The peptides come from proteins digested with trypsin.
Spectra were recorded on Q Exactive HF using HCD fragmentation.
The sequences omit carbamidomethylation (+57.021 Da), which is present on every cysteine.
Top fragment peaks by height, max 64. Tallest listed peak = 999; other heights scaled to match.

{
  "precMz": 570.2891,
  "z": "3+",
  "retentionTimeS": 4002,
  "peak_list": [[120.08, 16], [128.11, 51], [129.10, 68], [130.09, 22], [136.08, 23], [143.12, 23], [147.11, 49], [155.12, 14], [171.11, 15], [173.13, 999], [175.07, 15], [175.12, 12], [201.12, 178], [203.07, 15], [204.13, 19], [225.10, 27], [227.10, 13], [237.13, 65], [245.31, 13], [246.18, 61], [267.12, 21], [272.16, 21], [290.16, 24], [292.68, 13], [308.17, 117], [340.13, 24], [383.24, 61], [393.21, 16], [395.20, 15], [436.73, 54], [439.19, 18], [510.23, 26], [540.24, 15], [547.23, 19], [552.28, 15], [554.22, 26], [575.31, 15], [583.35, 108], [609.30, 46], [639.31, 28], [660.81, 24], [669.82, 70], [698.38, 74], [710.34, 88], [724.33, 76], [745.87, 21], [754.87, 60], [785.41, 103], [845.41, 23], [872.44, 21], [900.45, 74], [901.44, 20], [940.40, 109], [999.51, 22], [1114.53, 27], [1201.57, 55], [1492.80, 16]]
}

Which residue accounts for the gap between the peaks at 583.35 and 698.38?
A gap of 115.03 fits asparagine (N) with deamidation, residue mass 115.03.

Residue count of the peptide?
It contains 16 residues.

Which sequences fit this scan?
TVAVHSDVDSN(+0.98)SLHVK
Estimated confidence: 99%
Could also be: none in contention

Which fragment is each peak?
129.10: y1-H2O, 130.09: y1-NH3, 143.12: internal-VA-CO, 147.11: y1, 171.11: internal-VA, 173.13: a2, 175.07: internal-SD-CO, 201.12: b2, 203.07: internal-SD, 225.10: internal-HS, 237.13: internal-VH, 246.18: y2, 272.16: b3, 308.17: internal-AVH, 340.13: internal-HSD, 383.24: y3, 393.21: y7^2+, 395.20: internal-AVHS, 583.35: y5, 660.81: y12-H2O^2+, 669.82: y12^2+, 698.38: y6, 710.34: b7, 745.87: y14-H2O^2+, 754.87: y14^2+, 785.41: y7, 900.45: y8, 999.51: y9, 1114.53: y10, 1201.57: y11